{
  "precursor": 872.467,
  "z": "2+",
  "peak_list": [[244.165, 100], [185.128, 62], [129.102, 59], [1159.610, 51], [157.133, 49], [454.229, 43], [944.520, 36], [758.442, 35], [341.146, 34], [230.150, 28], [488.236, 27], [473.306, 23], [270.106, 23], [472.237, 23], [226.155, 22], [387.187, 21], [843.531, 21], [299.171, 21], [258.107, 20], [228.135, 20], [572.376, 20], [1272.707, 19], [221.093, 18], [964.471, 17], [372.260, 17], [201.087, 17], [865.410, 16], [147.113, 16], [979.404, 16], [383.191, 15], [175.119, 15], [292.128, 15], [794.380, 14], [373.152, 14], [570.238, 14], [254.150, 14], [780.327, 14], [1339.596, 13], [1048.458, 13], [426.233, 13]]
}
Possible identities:
1. IAEGTISQWGEVTKPK 0.99
PTMs: none | Elemental formula: C78H126N20O25 | Calculated mass: 1742.9203 Da | Share of listed intensity explained: 64% | Backbone bonds with an ion: 10 of 15 | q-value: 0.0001
Assignments: 129.102 = y1-H2O; 147.113 = y1; 157.133 = a2; 185.128 = b2; 201.087 = internal-AE; 226.155 = y2-H2O; 230.150 = internal-TK; 244.165 = y2; 258.107 = internal-AEG; 372.260 = y3; 373.152 = internal-WGE; 387.187 = internal-GEVT; 454.229 = b5-H2O; 472.237 = b5; 473.306 = y4; 572.376 = y5; 758.442 = y7; 944.520 = y8; 1159.610 = y10

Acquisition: The biological source of the sample is Neurospora crassa. Proteolysis was carried out with trypsin. Instrument: Q Exactive.